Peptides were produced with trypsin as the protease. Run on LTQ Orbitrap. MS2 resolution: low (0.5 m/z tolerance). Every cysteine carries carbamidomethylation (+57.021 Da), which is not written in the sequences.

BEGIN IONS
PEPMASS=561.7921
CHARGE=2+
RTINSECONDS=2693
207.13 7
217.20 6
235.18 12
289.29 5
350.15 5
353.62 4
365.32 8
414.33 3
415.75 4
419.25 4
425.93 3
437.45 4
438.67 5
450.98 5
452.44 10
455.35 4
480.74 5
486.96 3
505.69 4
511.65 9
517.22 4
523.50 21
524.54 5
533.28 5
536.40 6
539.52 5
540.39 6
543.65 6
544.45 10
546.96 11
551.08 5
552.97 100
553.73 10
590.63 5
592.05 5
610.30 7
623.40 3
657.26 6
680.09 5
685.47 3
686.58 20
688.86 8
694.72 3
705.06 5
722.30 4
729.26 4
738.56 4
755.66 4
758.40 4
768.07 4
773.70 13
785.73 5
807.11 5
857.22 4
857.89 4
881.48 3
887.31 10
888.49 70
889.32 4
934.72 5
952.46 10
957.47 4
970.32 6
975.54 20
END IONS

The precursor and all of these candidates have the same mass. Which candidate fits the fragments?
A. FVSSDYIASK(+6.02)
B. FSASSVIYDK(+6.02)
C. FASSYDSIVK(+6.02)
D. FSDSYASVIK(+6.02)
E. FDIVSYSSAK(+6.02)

FSDSYASVIK(+6.02), choice D.

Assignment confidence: 99%
Assigned peaks: 365.32 = y3, 452.44 = y4, 523.50 = y5, 686.58 = y6, 773.70 = y7, 888.49 = y8, 975.54 = y9, 235.18 = b2, 350.15 = b3, 758.40 = b7, 957.47 = y9-H2O, 217.20 = b2-H2O, 419.25 = b4-H2O, 952.46 = b9-H2O, 207.13 = a2, 552.97 = parent-H2O++, 524.54 = y5 13C, 889.32 = y8 13C